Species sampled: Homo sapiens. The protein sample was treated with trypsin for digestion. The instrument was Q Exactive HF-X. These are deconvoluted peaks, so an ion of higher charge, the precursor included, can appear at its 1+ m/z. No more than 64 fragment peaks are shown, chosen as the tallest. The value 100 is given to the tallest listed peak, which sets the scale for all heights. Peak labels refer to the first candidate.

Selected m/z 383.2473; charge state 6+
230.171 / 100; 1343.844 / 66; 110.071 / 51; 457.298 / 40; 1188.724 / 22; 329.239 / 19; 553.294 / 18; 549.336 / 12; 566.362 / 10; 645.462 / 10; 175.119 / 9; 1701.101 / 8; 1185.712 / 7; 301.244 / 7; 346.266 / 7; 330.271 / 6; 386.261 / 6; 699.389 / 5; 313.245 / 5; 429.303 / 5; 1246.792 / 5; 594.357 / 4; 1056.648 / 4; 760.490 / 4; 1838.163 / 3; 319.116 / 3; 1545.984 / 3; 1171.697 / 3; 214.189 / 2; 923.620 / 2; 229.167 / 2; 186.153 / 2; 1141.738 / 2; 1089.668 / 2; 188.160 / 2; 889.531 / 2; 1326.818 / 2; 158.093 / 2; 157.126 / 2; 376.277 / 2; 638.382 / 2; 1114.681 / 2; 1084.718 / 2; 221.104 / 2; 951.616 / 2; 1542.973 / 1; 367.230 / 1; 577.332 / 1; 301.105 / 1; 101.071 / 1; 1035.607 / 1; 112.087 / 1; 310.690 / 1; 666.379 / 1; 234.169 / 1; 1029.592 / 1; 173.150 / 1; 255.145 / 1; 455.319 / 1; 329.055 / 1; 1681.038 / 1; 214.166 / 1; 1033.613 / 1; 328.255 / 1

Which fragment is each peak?
m/z 175.119: y(1)
m/z 645.462: y(3)
m/z 760.490: y(4)
m/z 889.531: y(5)
m/z 1246.792: y(6)
m/z 1343.844: y(7)
m/z 1701.101: y(8)
m/z 1838.163: y(9)
m/z 329.239: b(1)
m/z 457.298: b(2)
m/z 594.357: b(3)
m/z 951.616: b(4)
m/z 158.093: y(1)-NH3
m/z 1326.818: y(7)-NH3
m/z 577.332: b(3)-NH3
m/z 301.244: a(1)
m/z 429.303: a(2)
m/z 566.362: a(3)
m/z 923.620: a(4)
m/z 455.319: internal K[TMT6plex]P
m/z 699.389: internal PK[TMT6plex]ED
m/z 1056.648: internal PK[TMT6plex]EDK[TMT6plex]
m/z 101.071: Imm-Q
m/z 110.071: Imm-H
m/z 112.087: Imm-R-NH3
m/z 230.171: whole tag

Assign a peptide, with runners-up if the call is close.
[TMT6plex]-VQHK[TMT6plex]PK[TMT6plex]EDK[TMT6plex]LR
Confidence: 99%

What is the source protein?
1-phosphatidylinositol 4,5-bisphosphate phosphodiesterase delta-1 (PLCD1, P51178), residues 477 to 487.

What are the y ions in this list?
y1, y3, y4, y5, y6, y7, y8 and y9.